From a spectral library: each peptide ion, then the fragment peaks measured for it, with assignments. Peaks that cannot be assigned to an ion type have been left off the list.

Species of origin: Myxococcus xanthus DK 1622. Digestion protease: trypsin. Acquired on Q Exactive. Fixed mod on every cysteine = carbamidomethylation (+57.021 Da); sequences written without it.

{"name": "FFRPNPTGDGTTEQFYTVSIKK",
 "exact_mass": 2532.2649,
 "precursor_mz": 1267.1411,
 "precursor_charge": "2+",
 "peaks": [[242.188,11,"int IK"],[257.198,14,"y2-H2O"],[275.208,71,"y2"],[388.290,17,"y3"],[451.247,41,"b3"],[475.324,70,"y4"],[574.392,17,"y5"],[662.343,18,"b5"],[675.443,20,"y6"],[774.857,21,"b14²⁺"],[838.510,13,"y7"],[848.388,19,"b15²⁺"],[929.928,16,"b16²⁺"],[971.449,15,"b17-H2O²⁺"],[980.454,12,"b17²⁺"],[1032.489,100,"b9"],[1064.492,15,"b19-H2O²⁺"],[1073.514,10,"b19²⁺"],[1258.146,41,"prec-H2O²⁺"],[1420.655,23,"b13"],[1501.787,47,"y13"],[1548.698,23,"b14"],[1695.773,28,"b15"],[1858.819,19,"b16"],[2058.951,34,"b18"],[2083.048,13,"y19"],[2145.998,14,"b19"],[2259.057,22,"b20"]]}
Probability correct: 99%

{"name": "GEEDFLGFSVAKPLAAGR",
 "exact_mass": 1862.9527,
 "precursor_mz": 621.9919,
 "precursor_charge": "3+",
 "peaks": [[159.077,70,"a2"],[171.113,9,"int LG"],[175.119,18,"y1"],[185.129,10,"int LA"],[187.071,70,"b2"],[187.107,11,"int SV"],[200.140,12,"int AK"],[205.098,8,"int GF"],[235.107,12,"int FS"],[245.076,18,"int ED"],[263.103,14,"int DF"],[292.129,9,"int GFS"],[318.181,8,"int FLG"],[392.144,10,"int EDF"],[485.296,18,"y10²⁺"],[558.829,12,"y11²⁺"],[584.351,100,"y6"],[587.340,65,"y12²⁺"],[643.883,30,"y13²⁺"],[712.448,26,"y7"],[717.418,17,"y14²⁺"],[774.931,14,"y15²⁺"],[783.484,47,"y8"],[839.448,10,"y16²⁺"],[882.552,14,"y9"],[969.586,30,"y10"],[1173.671,26,"y12"]]}
Probability correct: 99%

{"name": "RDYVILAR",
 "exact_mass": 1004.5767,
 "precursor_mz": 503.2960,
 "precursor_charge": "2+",
 "peaks": [[72.082,80,"V immonium"],[86.097,97,"L/I immonium"],[112.087,22,"R-NH3 immonium"],[136.076,28,"Y immonium"],[157.108,14,"y1-H2O"],[158.093,23,"y1-NH3"],[175.119,100,"y1"],[229.129,16,"y2-NH3"],[272.134,14,"b2"],[494.783,67,"prec-NH3²⁺"],[647.352,21,"b5"],[734.454,21,"y6"],[760.437,20,"b6"],[831.471,16,"b7"],[849.483,18,"y7"]]}
Probability correct: 99%

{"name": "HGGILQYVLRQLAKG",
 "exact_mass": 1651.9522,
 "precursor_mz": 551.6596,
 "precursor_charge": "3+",
 "peaks": [[136.076,100,"Y immonium"],[167.093,12,"a2"],[187.108,30,"y2-NH3"],[195.088,74,"b2"],[200.139,36,"int AK"],[204.135,80,"y2"],[213.160,8,"int VL"],[228.134,30,"int GGI"],[242.150,15,"int LQ"],[252.110,12,"b3"],[275.172,15,"y3"],[337.198,33,"a4"],[365.192,72,"b4"],[478.280,56,"b5"],[569.326,24,"b10²⁺"],[606.336,58,"b6"],[633.358,54,"b11²⁺"],[689.903,57,"b12²⁺"],[725.422,30,"b13²⁺"],[758.454,12,"y14²⁺"],[769.402,30,"b7"],[785.493,26,"y7"],[868.470,10,"b8"],[1047.623,23,"y9"]]}
Probability correct: 99%